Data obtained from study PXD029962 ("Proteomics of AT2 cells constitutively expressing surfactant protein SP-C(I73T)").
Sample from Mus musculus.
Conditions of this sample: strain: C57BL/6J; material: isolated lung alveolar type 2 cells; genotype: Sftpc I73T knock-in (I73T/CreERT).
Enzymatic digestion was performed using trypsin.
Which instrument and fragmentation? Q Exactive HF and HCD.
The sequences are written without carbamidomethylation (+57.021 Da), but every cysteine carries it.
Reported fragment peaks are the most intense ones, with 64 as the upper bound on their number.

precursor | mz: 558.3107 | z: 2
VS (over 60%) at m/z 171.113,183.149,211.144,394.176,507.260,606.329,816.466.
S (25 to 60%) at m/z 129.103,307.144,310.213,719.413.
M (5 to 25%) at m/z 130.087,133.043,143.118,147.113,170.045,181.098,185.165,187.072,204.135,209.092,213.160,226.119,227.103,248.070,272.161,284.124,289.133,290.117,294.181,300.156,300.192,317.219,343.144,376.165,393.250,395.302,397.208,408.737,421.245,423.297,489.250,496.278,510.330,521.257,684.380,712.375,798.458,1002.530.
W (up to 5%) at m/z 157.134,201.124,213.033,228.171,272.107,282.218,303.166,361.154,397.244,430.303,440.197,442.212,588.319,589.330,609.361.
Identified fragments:
| m/z | ion |
|---|---|
| 147.113 | y_1 +K |
| 307.144 | y_2 +C |
| 394.176 | y_3 +S |
| 507.260 | y_4 +L |
| 606.329 | y_5 +V |
| 719.413 | y_6 +L |
| 816.466 | y_7 +P |
| 408.737 | y_7++ |
| 1002.530 | y_9 +GE |
| 171.113 | b_2 +IG |
| 300.156 | b_3 +E |
| 397.208 | b_4 +P |
| 609.361 | b_6 +LV |
| 129.103 | y_1-H2O |
| 130.087 | y_1-NH3 |
| 289.133 | y_2-H2O |
| 290.117 | y_2-NH3 |
| 376.165 | y_3-H2O |
| 489.250 | y_4-H2O |
| 588.319 | y_5-H2O |
| 798.458 | y_7-H2O |
| 143.118 | a_2 |
| 272.161 | a_3 |
| 183.149 | internal PL-CO |
| 185.165 | internal LV-CO |
| 187.072 | internal GE |
| 201.124 | internal LS |
| 209.092 | internal EP-H2O |
| 211.144 | internal PL |
| 213.160 | internal LV |
| 227.103 | internal EP |
| 248.070 | internal SC |
| 284.124 | internal GEP |
| 300.192 | internal VLS |
| 310.213 | internal PLV |
| 343.144 | internal LSC-H2O |
| 361.154 | internal LSC |
| 423.297 | internal PLVL |
| 510.330 | internal PLVLS |
| 133.043 | C(cam) immonium |
Proposed peptide: IGEPLVLSCK (99%)
Formula: C49H86N12O15S
Theoretical neutral mass: 1114.6056 Da
Mass error: +1.1 ppm
Cleavages seen: 9 of 9
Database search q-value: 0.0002
Organism: Mus musculus
Neutral mass: 1114.607 Da
Order not fixed by the main ion series: none